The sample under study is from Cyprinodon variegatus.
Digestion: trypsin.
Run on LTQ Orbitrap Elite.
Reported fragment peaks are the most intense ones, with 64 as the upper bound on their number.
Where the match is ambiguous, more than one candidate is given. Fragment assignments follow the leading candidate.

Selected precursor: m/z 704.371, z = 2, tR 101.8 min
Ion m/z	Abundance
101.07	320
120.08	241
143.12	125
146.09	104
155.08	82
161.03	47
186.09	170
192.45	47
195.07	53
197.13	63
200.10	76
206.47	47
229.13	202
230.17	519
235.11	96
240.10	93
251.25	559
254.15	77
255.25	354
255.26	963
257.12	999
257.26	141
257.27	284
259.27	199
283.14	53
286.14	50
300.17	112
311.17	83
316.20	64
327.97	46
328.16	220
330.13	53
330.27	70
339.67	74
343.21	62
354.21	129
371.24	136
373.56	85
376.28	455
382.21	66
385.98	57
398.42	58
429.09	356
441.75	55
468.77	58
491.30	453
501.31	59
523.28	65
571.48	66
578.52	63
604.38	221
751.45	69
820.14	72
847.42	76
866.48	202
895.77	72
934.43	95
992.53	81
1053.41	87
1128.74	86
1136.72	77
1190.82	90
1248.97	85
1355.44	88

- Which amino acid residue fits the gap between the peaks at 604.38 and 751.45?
  A gap of 147.07 fits phenylalanine (F), residue mass 147.07.

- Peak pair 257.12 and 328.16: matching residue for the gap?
  The spacing comes out at 71.04. That corresponds to alanine (A), residue mass 71.04.

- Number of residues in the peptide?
  Peptide length = 11 residues.

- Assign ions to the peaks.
  b3 = 257.12, tag ion = 230.17, y1 = 376.28, y2 = 491.30, a2 = 101.07, immonium F = 120.08, y3 = 604.38, b4 = 328.16, a3 = 229.13, y5 = 866.48, a4 = 300.17, b3-NH3 = 240.10, y4 = 751.45, int VDD = 330.13, int AVD = 286.14

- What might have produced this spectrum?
  AGQAVDDFIDK(tmt)
Confidence in the match: firm, 99%
Alternative assignments: -